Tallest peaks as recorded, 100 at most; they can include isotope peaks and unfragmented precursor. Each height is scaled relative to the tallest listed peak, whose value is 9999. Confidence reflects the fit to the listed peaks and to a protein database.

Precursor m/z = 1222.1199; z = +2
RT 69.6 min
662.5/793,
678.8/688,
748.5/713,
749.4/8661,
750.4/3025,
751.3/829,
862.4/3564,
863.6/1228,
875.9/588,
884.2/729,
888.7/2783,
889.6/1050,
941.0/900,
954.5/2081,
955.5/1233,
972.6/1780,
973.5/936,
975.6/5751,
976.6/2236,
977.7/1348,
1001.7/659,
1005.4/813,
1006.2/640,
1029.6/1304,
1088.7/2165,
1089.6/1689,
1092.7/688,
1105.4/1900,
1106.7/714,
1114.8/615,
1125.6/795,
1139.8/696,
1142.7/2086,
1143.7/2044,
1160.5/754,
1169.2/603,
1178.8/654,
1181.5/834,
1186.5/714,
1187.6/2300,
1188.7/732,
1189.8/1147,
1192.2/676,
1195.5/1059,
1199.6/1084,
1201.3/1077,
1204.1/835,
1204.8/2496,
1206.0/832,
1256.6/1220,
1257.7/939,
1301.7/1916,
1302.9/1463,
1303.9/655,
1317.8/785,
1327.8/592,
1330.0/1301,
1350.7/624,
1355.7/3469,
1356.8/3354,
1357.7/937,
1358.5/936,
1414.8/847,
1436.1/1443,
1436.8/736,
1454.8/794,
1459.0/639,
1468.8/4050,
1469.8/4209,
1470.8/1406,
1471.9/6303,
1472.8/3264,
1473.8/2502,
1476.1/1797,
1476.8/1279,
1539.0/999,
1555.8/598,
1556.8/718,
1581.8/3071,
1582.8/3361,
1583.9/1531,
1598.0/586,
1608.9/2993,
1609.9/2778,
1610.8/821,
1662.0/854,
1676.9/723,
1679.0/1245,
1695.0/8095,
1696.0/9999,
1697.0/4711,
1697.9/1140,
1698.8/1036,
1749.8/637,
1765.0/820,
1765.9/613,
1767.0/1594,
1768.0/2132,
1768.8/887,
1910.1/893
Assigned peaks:
ion	m/z
y5	662.5
b7	748.5
y6	749.4
y6+i	750.4
y7	862.4
y7+i	863.6
y16^2	884.2
b9-H2O	954.5
b9-H2O+i	955.5
b9	972.6
b9+i	973.5
y8	975.6
y8+i	976.6
a10	1001.7
y18^2	1005.4
b10	1029.6
y9	1088.7
y9+i	1089.6
y20^2	1105.4
b11-NH3	1125.6
b11	1142.7
b12	1256.6
b12+i	1257.7
y11	1301.7
y11+i	1302.9
a13	1327.8
b13	1355.7
b13+i	1356.8
y12	1414.8
y13-NH3	1454.8
b14	1468.8
b14+i	1469.8
y13	1471.9
y13+i	1472.8
b15	1581.8
b15+i	1582.8
y14	1608.9
y14+i	1609.9
b16-H2O	1676.9
y15-NH3	1679.0
b16	1695.0
y15	1696.0
y15+i	1697.0
b17-NH3	1765.0
b17-NH3+i	1765.9
y16	1767.0
y16+i	1768.0
b18	1910.1
Likeliest peptide: AYAEELASHGLNVILISQEEEK
Reliability: confident
Calculated monoisotopic mass: 2442.2278 Da | Precursor error: -1.1 ppm | Share of listed intensity explained: 69% | Backbone bonds with an ion: 15 of 21 | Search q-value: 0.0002 | Source protein: Inactive hydroxysteroid dehydrogenase-like protein 1 (Hsdl1, Q8BTX9) | Location: 82-103 | Precursor neutral mass: 2442.225 Da

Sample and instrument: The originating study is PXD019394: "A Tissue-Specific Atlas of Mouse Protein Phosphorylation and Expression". Species: Mus musculus. Experimental condition: run type: fraction series; material: brain; extract: whole proteome, in-gel tryptic digest; fraction: 9. The protein sample was treated with trypsin for digestion. Fragmentation by CID; spectra measured on LTQ Orbitrap. Fragments were measured at unit resolution, so match them within 0.5 m/z.